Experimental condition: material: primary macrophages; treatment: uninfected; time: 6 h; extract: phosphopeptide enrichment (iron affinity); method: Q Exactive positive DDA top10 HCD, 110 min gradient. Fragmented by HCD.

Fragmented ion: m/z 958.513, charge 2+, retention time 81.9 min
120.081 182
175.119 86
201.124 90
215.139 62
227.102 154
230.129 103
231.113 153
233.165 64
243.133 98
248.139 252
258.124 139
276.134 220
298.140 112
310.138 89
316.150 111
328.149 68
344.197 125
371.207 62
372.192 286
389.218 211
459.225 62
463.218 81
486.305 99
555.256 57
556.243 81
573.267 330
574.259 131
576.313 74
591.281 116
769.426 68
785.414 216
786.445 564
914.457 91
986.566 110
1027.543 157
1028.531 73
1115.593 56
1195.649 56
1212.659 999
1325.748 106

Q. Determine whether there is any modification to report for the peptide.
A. No modifications to list.

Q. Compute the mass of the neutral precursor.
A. It is 1915.011 Da, since (m/z − 1.00728) × 2 gives that value.

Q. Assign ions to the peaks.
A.
175.12: y1+
576.31: y5+
786.45: y7+
986.57: y9+
1115.59: y10+
1212.66: y11+
1325.75: y12+
276.13: b2+
389.22: b3+
591.28: b5+
769.43: y7-NH3+
1195.65: y11-NH3+
258.12: b2-H2O+
371.21: b3-H2O+
372.19: b3-NH3+
459.23: b4-NH3+
573.27: b5-H2O+
574.26: b5-NH3+
248.14: a2+
201.12: internal LS
227.10: internal PE
298.14: internal LSD-H2O
310.14: internal PET-H2O
316.15: internal LSD
328.15: internal PET
463.22: internal FLSD
120.08: F immonium

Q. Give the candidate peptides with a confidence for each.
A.
- QFLSDIPETVPLSTVNR, almost certain, 99%

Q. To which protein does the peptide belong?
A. 3-ketoacyl-CoA thiolase, peroxisomal (ACAA1, P09110), residues 105 to 121.

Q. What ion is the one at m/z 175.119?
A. The identity of the m/z 175.119 peak is y1+: the last residue (R), charge 1+.